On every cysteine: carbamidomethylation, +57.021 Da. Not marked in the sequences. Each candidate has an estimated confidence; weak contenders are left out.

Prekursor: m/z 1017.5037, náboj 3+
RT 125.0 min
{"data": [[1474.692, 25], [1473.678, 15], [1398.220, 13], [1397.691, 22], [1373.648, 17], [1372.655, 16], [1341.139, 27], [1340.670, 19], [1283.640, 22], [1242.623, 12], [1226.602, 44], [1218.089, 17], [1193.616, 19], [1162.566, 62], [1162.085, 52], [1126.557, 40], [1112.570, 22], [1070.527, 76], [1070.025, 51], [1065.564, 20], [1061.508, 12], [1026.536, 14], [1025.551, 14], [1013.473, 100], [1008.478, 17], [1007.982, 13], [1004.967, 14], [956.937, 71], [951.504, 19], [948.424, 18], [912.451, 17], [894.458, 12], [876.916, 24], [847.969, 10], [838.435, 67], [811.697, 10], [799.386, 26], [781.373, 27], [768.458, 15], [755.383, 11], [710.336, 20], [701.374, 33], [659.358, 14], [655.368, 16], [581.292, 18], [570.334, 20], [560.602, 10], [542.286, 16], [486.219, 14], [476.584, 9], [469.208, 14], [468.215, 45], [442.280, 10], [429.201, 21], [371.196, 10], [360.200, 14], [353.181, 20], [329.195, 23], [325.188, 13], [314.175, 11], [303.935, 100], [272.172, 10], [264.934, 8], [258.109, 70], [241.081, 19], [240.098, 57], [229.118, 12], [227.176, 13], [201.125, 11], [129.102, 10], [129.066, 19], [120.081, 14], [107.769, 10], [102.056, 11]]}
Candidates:
1. EQIDLEALLLCSDEDLQNIHMQLGPR (confidence 99%)
Modified residues: only the fixed ones; Chemical formula: C129H212N36O45S2; Monoisotopic mass: 3049.4849 Da; Error: +1.4 ppm; Share of listed intensity explained: 66%; Cleavages seen: 19 of 25; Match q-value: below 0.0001; Protein match: Ankyrin repeat and SAM domain-containing protein 4B (Anks4b, Q8K3X6); Protein's organism: Mus musculus; Observed mass: 3049.489 Da; Order not fixed by the main ion series: E1-Q2, S12-L16, P25-R26
Peak annotations:
- y_17^2, 1013.473
- y_18^2 M+1, 1070.527
- y_16^2, 956.937
- b_2, 258.109
- y_7, 838.435
- b_2-H2O, 240.098
- y_20^2, 1162.085
- y_18^2, 1070.025
- b_4-H2O, 468.215
- y_21^2, 1226.602
- y_19^2, 1126.557
- y_6, 701.374
- b_7-H2O, 781.373
- b_7, 799.386
- y_15^2, 876.916
- y_3, 329.195
- internal-DLEA, 429.201
- y_5, 570.334
- y_9, 1065.564
- b_6-H2O, 710.336
- b_3-H2O, 353.181
- y_8, 951.504
- y_10, 1193.616
- b_2-NH3, 241.081
- y_23^2, 1340.670
- b_5-H2O, 581.292
- y_16-NH3^2, 948.424
- b_8, 912.451
- y_21-NH3^2, 1218.089
- b_4, 486.219
- y_17-NH3^2, 1004.967
- b_9, 1025.551
- internal-LL, 227.176
- y_18-NH3^2, 1061.508
- internal-ID, 229.118
- b_8-H2O, 894.458
- internal-ID-CO, 201.125
- a_1, 102.056
- b_3, 371.196
- y_2, 272.172
- y_4, 442.280

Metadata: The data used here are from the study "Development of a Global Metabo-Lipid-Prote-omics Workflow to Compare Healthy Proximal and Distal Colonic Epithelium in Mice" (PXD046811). Sample from Mus musculus. Experimental condition: genotype: wild type; health: healthy. Protease for the digest: trypsin. Fragmentation by HCD; spectra measured on Q Exactive HF-X.